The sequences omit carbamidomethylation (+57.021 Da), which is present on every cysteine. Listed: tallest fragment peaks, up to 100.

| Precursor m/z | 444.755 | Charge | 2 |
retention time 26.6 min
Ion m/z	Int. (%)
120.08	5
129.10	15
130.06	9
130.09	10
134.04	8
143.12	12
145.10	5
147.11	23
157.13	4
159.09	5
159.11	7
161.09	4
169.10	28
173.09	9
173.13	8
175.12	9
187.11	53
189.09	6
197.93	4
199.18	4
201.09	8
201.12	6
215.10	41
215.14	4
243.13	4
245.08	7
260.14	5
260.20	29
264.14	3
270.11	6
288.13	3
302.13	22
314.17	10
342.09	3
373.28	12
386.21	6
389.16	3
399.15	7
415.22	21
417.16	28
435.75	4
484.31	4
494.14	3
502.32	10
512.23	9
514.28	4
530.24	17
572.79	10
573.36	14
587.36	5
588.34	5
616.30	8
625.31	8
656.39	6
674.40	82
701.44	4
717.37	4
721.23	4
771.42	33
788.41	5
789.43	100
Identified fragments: 147.11 y1 +K, 260.20 y2 +I, 373.28 y3 +I, 502.32 y4 +E, 573.36 y5 +A, 674.40 y6 +T, 789.43 y7 +D, 215.10 b2 +VD, 129.10 y1-18, 130.09 y1-17, 484.31 y4-18, 656.39 y6-18, 771.42 y7-18, 386.21 y7-18^2+, 187.11 a2, 145.10 internal-TA-28, 173.09 internal-TA, 201.09 internal-AE, 215.14 internal-EI-28, 243.13 internal-EI, 302.13 internal-TAE, 314.17 internal-AEI, 415.22 internal-TAEI, 417.16 internal-DTAE
Top candidate: VDTAEIIK
Assignment confidence: 99%
Also possible: none
Modified residues: none | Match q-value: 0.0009 | Source protein: COP9 signalosome complex subunit 4 (csn-4, Q9N359) | Protein positions: 44-51 | Taxon: Caenorhabditis elegans | Residues whose order the peaks leave open: none

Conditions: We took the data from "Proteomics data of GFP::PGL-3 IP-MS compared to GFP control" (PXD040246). The origin of the sample is Caenorhabditis elegans. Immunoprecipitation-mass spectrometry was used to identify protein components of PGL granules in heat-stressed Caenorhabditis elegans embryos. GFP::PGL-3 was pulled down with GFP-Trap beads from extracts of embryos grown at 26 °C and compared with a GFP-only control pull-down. Experimental condition: material: embryos; treatment: heat stress (26 °C); extract: GFP-Trap immunoprecipitation. Protein digestion was performed with trypsin. Fragmentation was carried out by HCD, with Orbitrap Exploris 480 as the instrument.